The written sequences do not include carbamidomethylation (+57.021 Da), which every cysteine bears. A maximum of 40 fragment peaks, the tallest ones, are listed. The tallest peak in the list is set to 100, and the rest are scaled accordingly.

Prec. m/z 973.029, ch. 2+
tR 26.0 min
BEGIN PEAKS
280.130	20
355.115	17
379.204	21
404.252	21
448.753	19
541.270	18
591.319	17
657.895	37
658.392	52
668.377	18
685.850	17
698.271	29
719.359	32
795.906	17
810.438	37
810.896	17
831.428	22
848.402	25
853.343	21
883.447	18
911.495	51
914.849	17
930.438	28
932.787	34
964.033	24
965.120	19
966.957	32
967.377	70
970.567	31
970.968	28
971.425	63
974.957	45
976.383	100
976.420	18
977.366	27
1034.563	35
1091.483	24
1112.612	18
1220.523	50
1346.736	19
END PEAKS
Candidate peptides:
* LIQHENVTVTPHLGASTK: 60%
Observed mass: 1944.043 Da
Assigned peaks: 810.438 = y8, 911.495 = y9, 795.906 = y15++, 1034.563 = b9, 964.033 = prec-H2O++

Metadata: The specimen is from Arabidopsis thaliana. Experimental condition: extract: IgG bead affinity purification, in-gel tryptic digest. Proteins were cut into peptides with trypsin. Spectra were acquired on maXis.